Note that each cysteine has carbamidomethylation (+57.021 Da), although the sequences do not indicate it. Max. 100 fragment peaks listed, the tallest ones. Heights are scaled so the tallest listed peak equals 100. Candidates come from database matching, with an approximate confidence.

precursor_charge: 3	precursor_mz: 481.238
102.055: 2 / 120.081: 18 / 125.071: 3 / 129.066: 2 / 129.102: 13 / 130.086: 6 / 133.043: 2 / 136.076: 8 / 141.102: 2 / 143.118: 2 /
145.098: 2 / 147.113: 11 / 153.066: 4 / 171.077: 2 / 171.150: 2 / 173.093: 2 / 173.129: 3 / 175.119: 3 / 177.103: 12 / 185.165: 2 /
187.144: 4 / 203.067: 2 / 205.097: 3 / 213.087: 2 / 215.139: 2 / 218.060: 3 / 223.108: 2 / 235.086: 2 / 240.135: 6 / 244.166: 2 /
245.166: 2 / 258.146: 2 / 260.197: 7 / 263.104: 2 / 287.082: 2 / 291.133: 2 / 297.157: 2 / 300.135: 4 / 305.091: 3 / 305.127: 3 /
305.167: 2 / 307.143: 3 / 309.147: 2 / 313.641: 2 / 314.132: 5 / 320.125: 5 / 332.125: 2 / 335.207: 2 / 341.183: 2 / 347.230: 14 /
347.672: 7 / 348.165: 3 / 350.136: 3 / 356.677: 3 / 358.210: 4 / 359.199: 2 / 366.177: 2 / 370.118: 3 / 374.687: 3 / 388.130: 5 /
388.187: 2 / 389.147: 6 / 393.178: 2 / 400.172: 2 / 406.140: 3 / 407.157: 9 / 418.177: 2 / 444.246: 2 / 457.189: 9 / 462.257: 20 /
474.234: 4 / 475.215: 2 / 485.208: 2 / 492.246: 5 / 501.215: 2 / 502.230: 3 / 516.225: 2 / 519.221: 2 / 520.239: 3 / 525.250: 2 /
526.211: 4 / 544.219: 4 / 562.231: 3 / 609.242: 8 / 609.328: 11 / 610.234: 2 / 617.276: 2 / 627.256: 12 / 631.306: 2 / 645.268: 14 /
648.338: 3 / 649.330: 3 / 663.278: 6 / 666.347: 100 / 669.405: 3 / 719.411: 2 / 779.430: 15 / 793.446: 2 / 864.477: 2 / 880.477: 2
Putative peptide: EKCGSTLGFDSLK
Est. probability: 99%
Lower-ranked matches: none in contention
Share of listed intensity explained: 64%
Bonds covered: 10 of 12
Protein's organism: Pisum sativum
Stretches of unproven order: E1-K2, G4-S5
Explained peaks: a1 102.055; immonium F 120.081; y1-18 129.102; y1-17 130.086; immonium C(cam) 133.043; y1 147.113; int(GF-28) 177.103; int(TL-28) 187.144; int(DS) 203.067; int(GF) 205.097; int(TL) 215.139; int(CG) 218.060; b2-18 240.135; b2 258.146; y2 260.197; int(FD) 263.104; int(CGS-18) 287.082; int(CGS) 305.091; y5(2+) 305.167; int(GFD) 320.125; int(FDS-18) 332.125; y3 347.230; int(FDS) 350.136; int(CGST) 406.140; int(GFDS) 407.157; b3 418.177; y4-18 444.246; b4-18 457.189; y4 462.257; b5-18 544.219; b5 562.231; y5 609.328; b6-18 645.268; y6-18 648.338; b6 663.278; y6 666.347; y7 779.430; y8 880.477

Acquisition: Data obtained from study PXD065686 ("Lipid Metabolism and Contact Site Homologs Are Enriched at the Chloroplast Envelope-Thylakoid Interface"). Taxonomy: Lathyrus oleraceus. Digestion: trypsin. Data were collected on Orbitrap Eclipse.